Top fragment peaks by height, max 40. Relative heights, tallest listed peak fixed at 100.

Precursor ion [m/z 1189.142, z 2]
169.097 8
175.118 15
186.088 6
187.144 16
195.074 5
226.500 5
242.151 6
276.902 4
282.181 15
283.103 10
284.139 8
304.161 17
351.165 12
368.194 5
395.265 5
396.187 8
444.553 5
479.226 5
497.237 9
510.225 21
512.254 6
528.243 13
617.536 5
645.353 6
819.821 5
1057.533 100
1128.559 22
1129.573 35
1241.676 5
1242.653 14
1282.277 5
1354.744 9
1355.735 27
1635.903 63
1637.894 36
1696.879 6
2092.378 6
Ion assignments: {"y8": 1057.53, "y14": 1635.90, "y9": 1128.56, "y2": 304.16, "a2": 187.14, "y1": 175.12, "internal PAI": 282.18, "b5-17": 497.24, "y11": 1354.74, "internal PA": 169.10, "internal PW": 284.14, "y5": 645.35, "internal QG": 186.09, "internal LQ": 242.15, "internal PAIL": 395.27, "y10": 1241.68}
Candidates:
- TLQGNLDPAILLAPWEVIEER, probability 0.90
Modified residues: none
Chemical formula: C108H173N27O33
Calculated monoisotopic mass: 2376.2689 Da
Explained intensity: 57%
Source protein: Uroporphyrinogen decarboxylase (hemE, A0A0B6AD31)
Protein positions: 281-301
Protein's organism: Priestia megaterium
Observed mass: 2376.269 Da
Stretches of unproven order: T1-D7, P8-I10, P14-E16, V17-E19

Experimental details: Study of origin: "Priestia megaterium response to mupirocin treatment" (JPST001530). The sample comes from Priestia megaterium NBRC 15308 = ATCC 14581. Experimental condition: strain: NBRC 15308 (ATCC 14581). Peptides were produced with trypsin as the protease. Note that the instrument was Q Exactive.